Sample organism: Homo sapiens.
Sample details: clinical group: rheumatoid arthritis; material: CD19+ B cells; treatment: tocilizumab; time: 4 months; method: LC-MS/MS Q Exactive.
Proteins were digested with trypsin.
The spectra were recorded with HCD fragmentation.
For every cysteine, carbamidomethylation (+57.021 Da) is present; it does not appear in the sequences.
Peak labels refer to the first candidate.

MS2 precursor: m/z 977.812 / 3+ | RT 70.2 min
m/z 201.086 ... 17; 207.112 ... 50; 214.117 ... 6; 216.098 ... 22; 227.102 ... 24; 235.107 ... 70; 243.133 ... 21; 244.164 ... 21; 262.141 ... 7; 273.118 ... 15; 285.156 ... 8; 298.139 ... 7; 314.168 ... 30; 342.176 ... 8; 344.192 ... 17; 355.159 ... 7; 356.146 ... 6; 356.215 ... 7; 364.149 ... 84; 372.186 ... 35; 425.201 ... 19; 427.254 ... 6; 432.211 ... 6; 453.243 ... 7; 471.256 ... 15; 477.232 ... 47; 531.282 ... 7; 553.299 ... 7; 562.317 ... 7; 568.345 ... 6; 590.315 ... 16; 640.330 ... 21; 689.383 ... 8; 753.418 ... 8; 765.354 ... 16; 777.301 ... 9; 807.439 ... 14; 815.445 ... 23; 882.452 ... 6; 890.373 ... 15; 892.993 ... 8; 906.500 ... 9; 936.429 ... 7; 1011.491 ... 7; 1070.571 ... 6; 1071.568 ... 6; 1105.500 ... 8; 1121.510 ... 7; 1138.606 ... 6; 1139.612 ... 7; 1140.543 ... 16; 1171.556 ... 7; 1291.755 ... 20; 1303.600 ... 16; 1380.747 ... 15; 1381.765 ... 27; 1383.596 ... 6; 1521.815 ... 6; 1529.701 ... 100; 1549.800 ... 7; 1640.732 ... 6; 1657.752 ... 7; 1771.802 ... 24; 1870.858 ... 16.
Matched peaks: 262.141 y2+; 425.201 y3+; 553.299 y4+; 640.330 y5+; 753.418 y6+; 882.452 y7+; 1011.491 y8+; 1140.543 y9+; 1303.600 y10+; 1529.701 y12+; 765.354 y12++; 1657.752 y13+; 1771.802 y14+; 1870.858 y15+; 1121.510 y19++; 235.107 b2+; 364.149 b3+; 477.232 b4+; 590.315 b5+; 689.383 b6+; 1640.732 y13-NH3+; 207.112 a2+; 201.086 internal-AE; 214.117 internal-VN; 216.098 internal-SQ; 227.102 internal-PE; 243.133 internal-EL; 273.118 internal-SQG; 285.156 internal-QGV; 314.168 internal-AEL; 342.176 internal-VNQ; 355.159 internal-QPE; 356.215 internal-ELL; 372.186 internal-VSQG; 427.254 internal-AELL
Assignment: YAELLVSQGVVNQPEYEEEISKYDK at M+1, probability 0.85; YAELLVSQ[+0.9840]GVVNQPEYEEEISKYDK, probability 0.05
Modified residues: none | Formula: C131H200N30O46 | Theoretical neutral mass: 2929.4233 Da | Bond coverage: 18 of 24 | Organism: Homo sapiens | Observed mass: 2930.414 Da (M+1 peak) | Residues the ladder does not order: Y1-A2, S7-V10, P14-E15, D24-K25